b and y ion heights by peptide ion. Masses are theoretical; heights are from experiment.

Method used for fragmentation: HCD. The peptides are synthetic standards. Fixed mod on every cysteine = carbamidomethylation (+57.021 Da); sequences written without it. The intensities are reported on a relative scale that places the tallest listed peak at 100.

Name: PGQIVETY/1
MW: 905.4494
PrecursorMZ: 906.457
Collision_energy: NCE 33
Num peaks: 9
155.081 3 b2
182.081 2 y1
283.140 100 b3
396.224 43 b4
412.171 1 y3
495.293 13 b5
511.240 1 y4
624.335 6 b6
725.383 3 b7

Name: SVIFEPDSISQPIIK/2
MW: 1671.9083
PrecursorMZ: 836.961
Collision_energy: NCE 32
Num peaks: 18
147.113 5 y1
187.108 54 b2
260.197 10 y2
300.192 60 b3
373.281 1 y3
447.260 13 b4
470.334 63 y4
549.314 22 y10++
576.303 5 b5
598.392 4 y5
685.424 24 y6
798.508 5 y7
885.540 14 y8
1000.567 6 y9
1097.620 100 y10
1226.663 15 y11
1373.731 15 y12
1486.815 2 y13

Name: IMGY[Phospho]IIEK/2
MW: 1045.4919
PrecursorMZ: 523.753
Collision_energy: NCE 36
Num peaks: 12
147.113 32 y1
245.132 41 b2
276.155 35 y2
302.153 2 b3
389.239 42 y3
467.211 2 y7++
502.324 17 y4
545.183 70 b4
658.267 20 b5
745.353 8 y5
802.375 100 y6
933.415 56 y7

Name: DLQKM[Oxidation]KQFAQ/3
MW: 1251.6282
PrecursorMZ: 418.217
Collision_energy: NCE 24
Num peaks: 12
147.076 88 y1
218.114 7 y2
229.118 32 b2
357.177 12 b3
384.689 2 y6++
444.734 9 b7++
448.737 14 y7++
512.766 50 y8++
518.268 39 b8++
553.787 100 b9++
569.308 10 y9++
632.307 4 b5

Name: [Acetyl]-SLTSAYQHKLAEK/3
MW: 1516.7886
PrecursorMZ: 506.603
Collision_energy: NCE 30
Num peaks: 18
147.113 23 y1
243.134 5 b2
276.155 5 y2
344.182 5 b3
347.193 7 y3
363.219 2 y6++
427.248 2 y7++
460.277 9 y4
508.780 20 y8++
544.298 31 y9++
587.814 84 y10++
621.828 2 b11++
638.338 100 y11++
694.880 14 y12++
725.430 13 y6
853.489 5 y7
1016.552 4 y8
1087.589 2 y9

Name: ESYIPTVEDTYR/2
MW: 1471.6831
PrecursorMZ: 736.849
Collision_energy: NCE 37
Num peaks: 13
175.119 10 y1
217.082 14 b2
338.182 3 y2
380.145 11 b3
439.230 24 y3
490.738 3 y8++
554.257 8 y4
683.299 7 y5
782.368 9 y6
883.416 11 y7
980.468 100 y8
1093.552 4 y9
1256.616 1 y10

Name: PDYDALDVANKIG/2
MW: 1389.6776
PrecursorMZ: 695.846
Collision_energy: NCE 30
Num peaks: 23
189.123 20 y2
213.087 100 b2
317.218 27 y3
376.150 29 b3
431.261 14 y4
491.177 70 b4
502.298 24 y5
562.214 51 b5
601.367 18 y6
601.788 8 b11++
658.330 17 b12++
675.298 34 b6
716.394 29 y7
790.325 58 b7
829.478 15 y8
889.394 24 b8
900.515 18 y9
960.431 17 b9
1015.542 17 y10
1074.474 11 b10
1178.605 23 y11
1202.569 15 b11
1293.632 18 y12

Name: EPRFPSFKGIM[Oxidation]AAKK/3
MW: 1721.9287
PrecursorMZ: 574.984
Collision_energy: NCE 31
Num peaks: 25
147.113 76 y1
275.208 24 y2
346.245 8 y3
367.715 22 y7++
383.204 5 b3
417.282 11 y4
431.763 24 y8++
495.264 5 b8++
505.297 14 y9++
523.775 16 b9++
530.272 11 b4
564.317 30 y5
580.317 8 b10++
597.339 11 y11++
627.325 5 b5
670.873 8 y12++
677.401 11 y6
689.353 8 b12++
714.357 30 b6
734.423 100 y7
748.924 5 y13++
788.919 38 b14++
861.425 54 b7
989.520 11 b8
1046.542 3 b9

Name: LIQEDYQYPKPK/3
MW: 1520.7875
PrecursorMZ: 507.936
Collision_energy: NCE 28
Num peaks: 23
147.113 4 y1
227.175 35 b2
235.160 2 y4++
244.166 46 y2
316.692 4 y5++
355.234 7 b3
372.261 6 y3
380.721 2 y6++
462.253 11 y7++
469.313 63 y4
484.277 2 b4
519.766 13 y8++
584.288 28 y9++
599.304 7 b5
632.377 44 y5
648.317 100 y10++
704.859 26 y11++
760.435 15 y6
762.367 4 b6
890.425 4 b7
923.499 9 y7
1038.526 19 y8
1167.568 11 y9

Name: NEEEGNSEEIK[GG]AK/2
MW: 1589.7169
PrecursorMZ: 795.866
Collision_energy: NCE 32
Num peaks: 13
147.113 8 y1
218.150 28 y2
244.093 79 b2
373.135 45 b3
460.288 63 y3
573.372 32 y4
702.414 21 y5
831.457 22 y6
918.489 47 y7
1032.532 32 y8
1089.553 100 y9
1218.596 54 y10
1347.639 24 y11

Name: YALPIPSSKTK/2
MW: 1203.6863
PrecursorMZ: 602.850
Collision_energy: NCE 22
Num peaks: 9
235.108 52 b2
348.192 33 b3
429.258 30 y8++
445.245 4 b4
485.800 44 y9++
558.329 7 b5
647.372 26 y6
857.509 100 y8
970.593 4 y9

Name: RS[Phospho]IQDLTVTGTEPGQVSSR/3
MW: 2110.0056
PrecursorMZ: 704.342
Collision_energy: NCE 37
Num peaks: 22
175.119 5 y1
262.151 2 y2
324.107 2 b2
340.642 1 b5++
349.183 8 y3
365.696 14 y7++
447.708 7 b7++
448.251 6 y4
547.766 3 b9++
565.249 6 b4
576.310 4 y5
633.331 13 y6
680.276 20 b5
730.384 100 y7
793.360 11 b6
859.427 9 y8
894.408 6 b7
960.474 7 y9
993.477 3 b8
1017.496 18 y10
1118.544 15 y11
1217.612 2 y12

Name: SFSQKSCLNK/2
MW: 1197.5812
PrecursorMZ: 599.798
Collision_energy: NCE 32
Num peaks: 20
147.113 36 y1
235.108 85 b2
261.156 46 y2
322.140 19 b3
374.240 12 y3
375.202 3 y6++
439.232 6 y7++
450.198 6 b4
482.748 100 y8++
534.270 17 y4
556.282 30 y9++
578.293 6 b5
621.302 80 y5
665.325 7 b6
749.397 65 y6
825.356 11 b7
877.456 22 y7
938.440 13 b8
964.488 97 y8
1052.483 8 b9

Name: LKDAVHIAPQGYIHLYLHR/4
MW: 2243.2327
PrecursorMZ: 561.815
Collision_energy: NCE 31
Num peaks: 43
175.119 21 y1
242.186 7 b2
312.178 8 y2
332.692 33 b6++
351.208 1 y5++
357.213 3 b3
389.235 13 b7++
419.738 21 y6++
424.753 12 b8++
425.262 16 y3
466.254 31 y11+++
476.280 4 y7++
489.933 1 y12+++
515.284 5 b14+++
527.319 5 b5
557.811 4 y8++
565.819 7 b11++
573.314 24 y14+++
586.322 14 y9++
588.325 43 y4
606.337 5 y15+++
630.016 4 y16+++
647.351 13 b12++
650.352 10 y10++
664.378 41 b6
668.359 61 y17+++
698.878 100 y11++
701.409 39 y5
703.893 3 b13++
711.057 31 y18+++
734.396 59 y12++
772.423 4 b14++
777.462 3 b7
790.938 17 y13++
838.468 31 y6
848.499 6 b8
859.468 9 y14++
951.552 10 y7
1114.616 1 y8
1171.637 10 y9
1293.695 4 b12
1299.696 2 y10
1396.748 1 y11